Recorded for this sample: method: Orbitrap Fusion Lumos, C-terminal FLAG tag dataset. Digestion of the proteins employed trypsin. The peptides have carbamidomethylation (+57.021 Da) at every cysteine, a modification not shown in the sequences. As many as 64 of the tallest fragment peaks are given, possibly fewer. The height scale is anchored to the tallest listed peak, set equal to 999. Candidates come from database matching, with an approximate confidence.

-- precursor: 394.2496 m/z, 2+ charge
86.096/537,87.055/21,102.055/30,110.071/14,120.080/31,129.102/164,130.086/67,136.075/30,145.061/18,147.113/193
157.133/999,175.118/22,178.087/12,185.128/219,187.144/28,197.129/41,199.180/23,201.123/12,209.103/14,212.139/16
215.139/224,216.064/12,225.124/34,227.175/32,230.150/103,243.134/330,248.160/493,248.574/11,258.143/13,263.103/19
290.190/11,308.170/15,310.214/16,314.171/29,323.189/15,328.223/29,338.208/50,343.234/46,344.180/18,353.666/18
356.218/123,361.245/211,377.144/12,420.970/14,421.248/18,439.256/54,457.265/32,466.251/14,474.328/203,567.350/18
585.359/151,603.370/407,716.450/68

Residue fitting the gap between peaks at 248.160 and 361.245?
gap=113.085; residue=leucine or isoleucine (L/I); residue mass=113.084

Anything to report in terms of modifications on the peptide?
The answer is no.

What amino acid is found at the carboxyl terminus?
K = lysine.

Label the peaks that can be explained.
147.113 (y1 +K) | 248.160 (y2 +T) | 361.245 (y3 +L) | 474.328 (y4 +L) | 603.370 (y5 +E) | 716.450 (y6 +L) | 185.128 (b2 +AL) | 314.171 (b3 +E) | 129.102 (y1-H2O) | 130.086 (y1-NH3) | 230.150 (y2-H2O) | 343.234 (y3-H2O) | 585.359 (y5-H2O) | 157.133 (a2) | 187.144 (internal LT-CO) | 197.129 (internal LT-H2O) | 199.180 (internal LL-CO) | 215.139 (internal LT) | 225.124 (internal LE-H2O) | 227.175 (internal LL) | 243.134 (internal LE) | 310.214 (internal LLT-H2O) | 328.223 (internal LLT) | 338.208 (internal LEL-H2O) | 356.218 (internal LEL) | 457.265 (internal ELLT) | 86.096 (imm(L/I)) | 102.055 (imm(E))

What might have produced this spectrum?
ALELLTK, 99%

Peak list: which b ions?
b2 and b3.